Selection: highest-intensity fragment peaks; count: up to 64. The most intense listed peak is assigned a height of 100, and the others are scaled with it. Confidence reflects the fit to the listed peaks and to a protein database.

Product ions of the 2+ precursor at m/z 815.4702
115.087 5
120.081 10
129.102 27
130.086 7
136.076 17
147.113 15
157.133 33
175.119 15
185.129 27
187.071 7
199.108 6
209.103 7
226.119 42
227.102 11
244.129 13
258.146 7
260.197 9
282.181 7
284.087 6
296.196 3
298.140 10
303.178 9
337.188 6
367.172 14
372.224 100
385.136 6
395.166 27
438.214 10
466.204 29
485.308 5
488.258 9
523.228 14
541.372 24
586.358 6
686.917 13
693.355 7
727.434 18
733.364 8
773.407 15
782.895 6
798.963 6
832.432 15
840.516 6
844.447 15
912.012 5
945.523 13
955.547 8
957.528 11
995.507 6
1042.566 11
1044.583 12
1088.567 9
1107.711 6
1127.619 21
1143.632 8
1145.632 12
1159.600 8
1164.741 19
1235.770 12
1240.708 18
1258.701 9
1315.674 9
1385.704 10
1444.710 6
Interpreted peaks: 147.113 y1 +K, 372.224 y3 +PQ, 485.308 y4 +I, 586.358 y5 +T, 1107.711 y10, 1164.741 y11 +G, 1235.770 y12 +A, 686.917 y13^2+ +H, 187.071 b2 +DA, 395.166 b4 +AH, 466.204 b5 +A, 523.228 b6 +G, 733.364 b8 +PI, 832.432 b9 +V, 945.523 b10 +I, 1044.583 b11 +V, 1145.632 b12 +T, 1258.701 b13 +I, 129.102 y1-H2O, 130.086 y1-NH3, 258.146 y2-NH3, 1127.619 b12-H2O, 1240.708 b13-H2O, 367.172 a4, 209.103 internal-AH, 226.119 internal-PQ
Sequences that fit:
#1 DAAHAGPIVIVTIPQK | 99%
Mods: none
Bonds covered: 12 of 15
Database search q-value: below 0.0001
From protein: NADP oxidoreductase, coenzyme F420-dependent (MXAN_2180, Q1DAC0)
Order not shown by the fragments: D1-A2, P7-I8, P14-Q15

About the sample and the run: Sample organism: Myxococcus xanthus DK 1622. The proteins underwent trypsin digestion. Spectra were acquired on Q Exactive.